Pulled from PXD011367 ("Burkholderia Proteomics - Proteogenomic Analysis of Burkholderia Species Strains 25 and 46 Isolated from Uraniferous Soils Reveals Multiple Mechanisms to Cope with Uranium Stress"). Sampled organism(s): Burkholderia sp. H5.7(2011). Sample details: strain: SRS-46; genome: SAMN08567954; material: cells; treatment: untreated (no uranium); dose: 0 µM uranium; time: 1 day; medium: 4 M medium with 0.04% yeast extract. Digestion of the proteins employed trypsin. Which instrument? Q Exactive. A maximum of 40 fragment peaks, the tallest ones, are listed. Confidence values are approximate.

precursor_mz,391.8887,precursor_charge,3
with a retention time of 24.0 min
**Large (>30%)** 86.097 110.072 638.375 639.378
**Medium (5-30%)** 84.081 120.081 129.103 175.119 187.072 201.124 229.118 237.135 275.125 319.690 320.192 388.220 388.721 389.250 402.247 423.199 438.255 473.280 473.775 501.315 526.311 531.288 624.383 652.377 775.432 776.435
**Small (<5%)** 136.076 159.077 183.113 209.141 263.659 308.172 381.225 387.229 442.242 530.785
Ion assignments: 175.12: y1+ +R, 402.25: y3+ +LN, 501.32: y4+ +V, 638.38: y5+ +H, 319.69: y5++, 775.43: y6+ +H, 388.22: y6++, 530.79: y9++ +DAV, 229.12: b2+ +ID, 201.12: a2+, 159.08: int(DA-CO), 187.07: int(DA), 209.14: int(VH-CO), 237.14: int(VH), 275.13: int(HH), 308.17: int(AVH), 423.20: int(DAVH), 86.10: Imm-L/I, 110.07: Imm-H
Ranking:
1. IDAVHHVLNR (99%)
Modified residues: none
Chemical formula: C51H84N18O14
Matched intensity: 61%
Cleavages seen: 7 of 9
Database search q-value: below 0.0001
Neutral mass: 1172.644 Da